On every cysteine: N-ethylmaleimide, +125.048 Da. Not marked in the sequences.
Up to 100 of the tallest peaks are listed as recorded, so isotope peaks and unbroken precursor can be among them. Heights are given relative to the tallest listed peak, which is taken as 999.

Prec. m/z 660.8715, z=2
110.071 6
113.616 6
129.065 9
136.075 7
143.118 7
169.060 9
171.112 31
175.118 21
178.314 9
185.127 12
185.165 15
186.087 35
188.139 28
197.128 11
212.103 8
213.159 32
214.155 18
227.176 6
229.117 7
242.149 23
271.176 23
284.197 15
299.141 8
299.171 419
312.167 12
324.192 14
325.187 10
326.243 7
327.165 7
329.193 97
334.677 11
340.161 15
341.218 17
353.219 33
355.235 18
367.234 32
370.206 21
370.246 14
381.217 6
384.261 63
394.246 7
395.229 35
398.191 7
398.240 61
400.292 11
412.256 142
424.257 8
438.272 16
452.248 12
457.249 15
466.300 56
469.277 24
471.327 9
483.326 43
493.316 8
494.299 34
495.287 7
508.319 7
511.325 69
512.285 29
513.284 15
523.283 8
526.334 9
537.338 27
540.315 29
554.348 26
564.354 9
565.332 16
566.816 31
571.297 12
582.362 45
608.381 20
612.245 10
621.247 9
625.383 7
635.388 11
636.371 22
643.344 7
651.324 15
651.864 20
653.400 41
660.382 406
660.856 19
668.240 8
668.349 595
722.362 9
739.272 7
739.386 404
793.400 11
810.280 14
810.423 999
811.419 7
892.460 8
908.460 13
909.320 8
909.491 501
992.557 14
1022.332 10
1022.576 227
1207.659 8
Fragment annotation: y1+ at 175.118, y3+ at 329.193, y4+ at 457.249, y5+ at 571.297, y6+ at 668.349, y6++ at 334.677, y7+ at 739.386, y8+ at 810.423, y9+ at 909.491, y10+ at 1022.576, y12+ at 1207.659, b2+ at 171.112, b3+ at 299.171, b4+ at 412.256, b5+ at 511.325, b6+ at 582.362, b7+ at 653.400, b10+ at 992.557, y3-NH3+ at 312.167, y6-NH3+ at 651.324, y7-NH3+ at 722.362, y8-NH3+ at 793.400, y9-NH3+ at 892.460, b4-H2O+ at 394.246, b4-NH3+ at 395.229, b5-H2O+ at 493.316, b5-NH3+ at 494.299, b6-H2O+ at 564.354, b6-NH3+ at 565.332, b7-H2O+ at 635.388, b7-NH3+ at 636.371, a2+ at 143.118, a3+ at 271.176, a4+ at 384.261, a5+ at 483.326, precursor-H2O++ at 651.864, LV-CO internal at 185.165, GQ internal at 186.087, PN internal at 212.103, LV internal at 213.159, QL-CO internal at 214.155, QL internal at 242.149, LVA internal at 284.197, PNQ internal at 340.161, QLV internal at 341.218, LVAA internal at 355.235, GQLV internal at 398.240
Best match: LGQLVAAPNQPGR, secure
Molecular formula: C57H97N19O17
Calculated monoisotopic mass: 1319.7310 Da
Explained intensity: 79%
Bond coverage: 11 of 12
From protein: RHTO0S07e03070g1_1 (FGENESH: predicted gene_7.72, A0A061B724)
Protein positions: 27-39
Peptide ends: one end was not made by the enzyme

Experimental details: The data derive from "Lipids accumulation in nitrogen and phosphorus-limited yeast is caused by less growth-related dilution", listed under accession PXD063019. Species in the dataset: Yarrowia lipolytica and Rhodotorula toruloides. Recorded for this sample: strain: IFO0880; material: cells; method: label-free data-dependent acquisition, Orbitrap Fusion Lumos. Digested with trypsin. Precursor fragmentation: HCD.